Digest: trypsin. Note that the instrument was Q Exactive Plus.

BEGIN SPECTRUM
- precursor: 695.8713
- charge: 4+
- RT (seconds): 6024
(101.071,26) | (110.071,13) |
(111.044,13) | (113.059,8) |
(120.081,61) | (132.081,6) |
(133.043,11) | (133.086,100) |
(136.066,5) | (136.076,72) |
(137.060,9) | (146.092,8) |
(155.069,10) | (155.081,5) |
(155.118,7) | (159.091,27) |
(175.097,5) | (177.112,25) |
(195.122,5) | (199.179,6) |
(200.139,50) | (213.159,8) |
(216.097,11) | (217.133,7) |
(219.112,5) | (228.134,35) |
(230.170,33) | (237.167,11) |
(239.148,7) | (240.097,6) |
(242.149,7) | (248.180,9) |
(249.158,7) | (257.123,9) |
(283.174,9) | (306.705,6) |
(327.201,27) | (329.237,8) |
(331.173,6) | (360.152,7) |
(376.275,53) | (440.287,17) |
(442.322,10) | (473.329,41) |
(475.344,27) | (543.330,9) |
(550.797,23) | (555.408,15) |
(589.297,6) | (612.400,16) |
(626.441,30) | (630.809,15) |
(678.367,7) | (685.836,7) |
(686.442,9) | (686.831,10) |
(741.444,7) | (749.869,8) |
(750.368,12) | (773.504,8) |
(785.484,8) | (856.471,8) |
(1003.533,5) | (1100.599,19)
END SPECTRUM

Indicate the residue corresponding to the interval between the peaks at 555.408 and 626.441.
Gap of 71.033 observed, consistent with residue mass 71.037 for alanine (A).

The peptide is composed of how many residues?
Its length is 19 residues.

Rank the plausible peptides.
[TMT6plex]-VLIAFSQYLQQC[Carbamidomethyl]PFDEHVK[TMT6plex] (confidence 0.90)

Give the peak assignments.
101.071: Imm-Q, 110.071: Imm-H, 120.081: Imm-F, 133.043: Imm-C(cam), 136.076: Imm-Y, 230.170: tag ion, 306.705: y(3)(2+), 329.237: b(1), 360.152: int(PFD), 376.275: y(1), 442.322: b(2), 475.344: y(2), 550.797: y(7)(2+), 555.408: b(3), 612.400: y(3), 626.441: b(4), 630.809: y(8)(2+), 685.836: y(9)-H2O(2+), 741.444: y(4), 749.869: y(10)-H2O(2+), 750.368: y(10)-NH3(2+), 773.504: b(5), 856.471: y(5), 1003.533: y(6), 1100.599: y(7)

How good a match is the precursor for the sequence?
Taking 695.8766 as the calculated m/z, the error equals -7.6 ppm.

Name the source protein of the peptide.
Albumin (ALB, P02769), residues 47 to 65.